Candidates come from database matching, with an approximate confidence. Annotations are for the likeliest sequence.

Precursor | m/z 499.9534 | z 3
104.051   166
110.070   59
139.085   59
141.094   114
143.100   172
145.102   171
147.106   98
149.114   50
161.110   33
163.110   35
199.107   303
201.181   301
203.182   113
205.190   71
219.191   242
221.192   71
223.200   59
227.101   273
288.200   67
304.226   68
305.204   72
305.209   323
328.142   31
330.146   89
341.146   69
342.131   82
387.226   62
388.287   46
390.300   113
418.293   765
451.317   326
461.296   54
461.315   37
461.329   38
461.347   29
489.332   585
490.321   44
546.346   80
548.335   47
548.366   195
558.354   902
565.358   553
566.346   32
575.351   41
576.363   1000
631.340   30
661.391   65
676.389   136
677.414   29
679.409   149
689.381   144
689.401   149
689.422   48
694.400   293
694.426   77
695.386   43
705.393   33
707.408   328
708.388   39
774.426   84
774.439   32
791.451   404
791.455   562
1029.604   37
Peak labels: {"451.317": "y1", "565.358": "y2", "694.400": "y3", "791.455": "y4", "418.293": "b1", "489.332": "b2", "576.363": "b3", "707.408": "b4", "548.335": "y2-NH3", "676.389": "y3-H2O", "774.426": "y4-NH3", "387.226": "y4-H2O++", "558.354": "b3-H2O", "390.300": "a1", "548.366": "a3", "679.409": "a4", "199.107": "int. PE-CO", "227.101": "int. PE", "341.146": "int. PEN", "104.051": "imm. M", "305.209": "cleaved tag"}
Proposed peptides:
#1 (itraq8)-LASMPENK(itraq8) - 0.99
Theoretical neutral mass: 1496.8482 Da | Precursor mass error: -6.6 ppm | Share of listed intensity explained: 67% | Backbone bonds with an ion: 7 of 7 | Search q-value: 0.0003 | Observed mass: 1496.838 Da | Residues the ladder does not order: none

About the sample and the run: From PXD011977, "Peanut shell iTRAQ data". The sample derives from Arachis hypogaea. Conditions of this sample: run type: fraction series; material: shell; extract: high-pH reversed-phase peptide fraction; itraq channels: mixed treatment conditions. The protease used was trypsin. Run on TripleTOF 5600.